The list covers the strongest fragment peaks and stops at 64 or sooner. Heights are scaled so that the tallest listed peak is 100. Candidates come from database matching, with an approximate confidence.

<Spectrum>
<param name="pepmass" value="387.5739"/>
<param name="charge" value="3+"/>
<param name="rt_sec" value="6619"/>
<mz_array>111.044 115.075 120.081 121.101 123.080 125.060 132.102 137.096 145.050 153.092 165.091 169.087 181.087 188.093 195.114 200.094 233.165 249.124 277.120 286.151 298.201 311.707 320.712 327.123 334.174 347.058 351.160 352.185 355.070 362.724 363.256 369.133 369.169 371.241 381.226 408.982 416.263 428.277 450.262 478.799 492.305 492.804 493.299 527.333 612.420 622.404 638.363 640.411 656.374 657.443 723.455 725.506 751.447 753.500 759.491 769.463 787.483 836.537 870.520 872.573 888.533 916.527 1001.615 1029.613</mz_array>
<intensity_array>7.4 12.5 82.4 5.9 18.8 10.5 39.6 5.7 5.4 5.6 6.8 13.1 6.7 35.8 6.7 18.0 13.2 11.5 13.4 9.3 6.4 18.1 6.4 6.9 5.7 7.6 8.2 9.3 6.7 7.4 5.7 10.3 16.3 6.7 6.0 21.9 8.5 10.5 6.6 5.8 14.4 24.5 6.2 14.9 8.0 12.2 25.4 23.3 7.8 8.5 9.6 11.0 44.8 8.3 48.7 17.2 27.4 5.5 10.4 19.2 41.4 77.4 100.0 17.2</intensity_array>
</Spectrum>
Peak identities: 132.102 y1, 286.151 b2, 527.333 b4, 640.411 b5, 320.712 b5++, 787.483 b6, 916.527 b7, 1029.613 b8, 381.226 b3-H2O, 622.404 b5-H2O, 311.707 b5-H2O++, 769.463 b6-H2O, 371.241 a3, 612.420 a5, 759.491 a6, 888.533 a7, 1001.615 a8, 120.081 imm F
Ranking:
1) ERLKLFEIL: 0.99
Chemical formula: C55H93N13O14 | Precursor error: +2.9 ppm | Bonds covered: 6 of 8 | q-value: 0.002 | Source protein: Threonine--tRNA ligase 2, cytoplasmic (TARS3, A2RTX5) | Location: 133-141

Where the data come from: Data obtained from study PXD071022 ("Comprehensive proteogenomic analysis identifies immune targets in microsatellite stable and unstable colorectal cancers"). The sample derives from Homo sapiens. Sample conditions: material: primary tumor tissue (colon); clinical group: colorectal adenocarcinoma; extract: HLA class I peptides (W6/32 immunoprecipitation). Data were acquired on peptides that had not been treated with a protease. The peptides were measured on Orbitrap Ascend.